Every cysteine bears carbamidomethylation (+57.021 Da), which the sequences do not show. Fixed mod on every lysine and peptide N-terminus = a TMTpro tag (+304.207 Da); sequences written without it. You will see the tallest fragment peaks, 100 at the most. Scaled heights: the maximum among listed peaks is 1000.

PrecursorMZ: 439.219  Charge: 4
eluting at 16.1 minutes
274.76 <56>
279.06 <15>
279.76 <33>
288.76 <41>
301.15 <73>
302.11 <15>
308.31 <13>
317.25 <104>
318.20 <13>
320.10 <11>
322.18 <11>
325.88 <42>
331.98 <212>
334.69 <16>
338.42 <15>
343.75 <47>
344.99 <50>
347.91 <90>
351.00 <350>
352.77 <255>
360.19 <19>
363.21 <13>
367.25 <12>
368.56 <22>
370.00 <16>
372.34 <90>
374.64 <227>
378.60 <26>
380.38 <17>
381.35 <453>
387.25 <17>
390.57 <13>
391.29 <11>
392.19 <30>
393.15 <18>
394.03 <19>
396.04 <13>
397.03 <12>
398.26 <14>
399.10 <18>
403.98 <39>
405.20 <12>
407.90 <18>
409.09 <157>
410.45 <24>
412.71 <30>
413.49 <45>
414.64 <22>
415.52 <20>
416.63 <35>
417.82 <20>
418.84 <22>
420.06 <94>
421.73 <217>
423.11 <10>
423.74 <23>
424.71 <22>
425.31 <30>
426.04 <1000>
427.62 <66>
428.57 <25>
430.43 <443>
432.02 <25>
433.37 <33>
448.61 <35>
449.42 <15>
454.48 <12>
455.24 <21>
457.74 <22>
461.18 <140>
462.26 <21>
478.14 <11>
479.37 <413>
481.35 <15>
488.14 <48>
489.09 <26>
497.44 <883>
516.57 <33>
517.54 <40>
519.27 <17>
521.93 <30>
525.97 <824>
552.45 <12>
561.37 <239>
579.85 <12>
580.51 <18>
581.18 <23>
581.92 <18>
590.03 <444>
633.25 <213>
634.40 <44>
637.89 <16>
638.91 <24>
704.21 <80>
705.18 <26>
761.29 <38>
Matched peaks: 317.25: b4++, 331.98: y9+++, 347.91: y6++, 351.00: y10+++, 352.77: b5++, 374.64: y11+++, 381.35: b6++, 392.19: b1+, 420.06: y4+, 426.04: y13+++, 461.18: b2-H2O+, 462.26: b2-H2O+ M+1, 479.37: b2+, 497.44: y9++, 525.97: y10++, 561.37: y11++, 590.03: y12++, 633.25: b4+, 634.40: b4+ M+1, 704.21: b5+, 705.18: b5+ M+1, 761.29: b6+
Putative peptide: SSPGAGPSDHHSASR
How sure: secure, 99%
Elemental formula: C65[13C]7H113N23[15N]2O26
Calculated monoisotopic mass: 1752.8464 Da
Share of listed intensity explained: 70%
Cleavages seen: 8 of 14
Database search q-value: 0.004
Protein: Lysine-specific demethylase 2A (KDM2A, Q9Y2K7)
Species: Homo sapiens
Measured neutral mass: 1752.847 Da
Residues whose order the peaks leave open: P7-D9, S12-R15

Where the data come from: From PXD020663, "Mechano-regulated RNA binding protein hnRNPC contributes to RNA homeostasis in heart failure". The sample under study is from Homo sapiens. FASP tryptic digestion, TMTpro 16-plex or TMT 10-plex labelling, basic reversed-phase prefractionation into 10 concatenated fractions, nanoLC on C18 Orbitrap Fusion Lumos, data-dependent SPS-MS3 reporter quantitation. Protease used: trypsin. Acquisition details: instrument Orbitrap Fusion Lumos, fragmentation CID. Fragments were measured at unit resolution, so match them within 0.5 m/z.